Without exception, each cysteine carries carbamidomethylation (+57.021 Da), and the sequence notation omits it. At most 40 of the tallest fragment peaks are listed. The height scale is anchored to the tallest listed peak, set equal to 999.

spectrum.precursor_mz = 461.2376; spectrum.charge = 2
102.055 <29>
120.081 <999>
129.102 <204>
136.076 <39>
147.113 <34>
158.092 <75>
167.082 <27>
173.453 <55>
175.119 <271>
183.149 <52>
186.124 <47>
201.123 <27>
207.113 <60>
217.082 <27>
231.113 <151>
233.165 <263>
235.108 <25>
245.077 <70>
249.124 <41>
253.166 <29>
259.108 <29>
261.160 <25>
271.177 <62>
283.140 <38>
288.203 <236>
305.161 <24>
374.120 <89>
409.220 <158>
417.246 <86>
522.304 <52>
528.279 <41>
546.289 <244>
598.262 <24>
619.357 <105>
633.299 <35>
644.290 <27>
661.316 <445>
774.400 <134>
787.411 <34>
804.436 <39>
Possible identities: {"FLDEEIR": 0.99}
Mass error: +0.3 ppm; Intensity explained: 70%; Backbone bonds with an ion: 6 of 6; Observed mass: 920.461 Da
Ions assigned: 175.119 (y1), 288.203 (y2), 417.246 (y3), 546.289 (y4), 661.316 (y5), 774.400 (y6), 261.160 (b2), 158.092 (y1-NH3), 271.177 (y2-NH3), 528.279 (y4-H2O), 644.290 (y5-NH3), 233.165 (a2), 217.082 (int. DE-CO), 245.077 (int. DE), 374.120 (int. DEE), 102.055 (imm(E)), 120.081 (imm(F))
Likely interfering peptide: EFDGKGQPISFR (3+), giving 409.220 (y3), 522.304 (y4), 619.357 (y5), 804.436 (y7)

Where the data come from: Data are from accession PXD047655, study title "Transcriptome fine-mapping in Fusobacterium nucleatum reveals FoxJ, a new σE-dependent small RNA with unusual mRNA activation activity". Organism of origin: Fusobacterium nucleatum subsp. nucleatum ATCC 23726. The sample: strain: ATCC 23726; material: cells; genome: NZ_CP028109.1. Protease used: trypsin. Instrument: Orbitrap Fusion (fragmentation by HCD).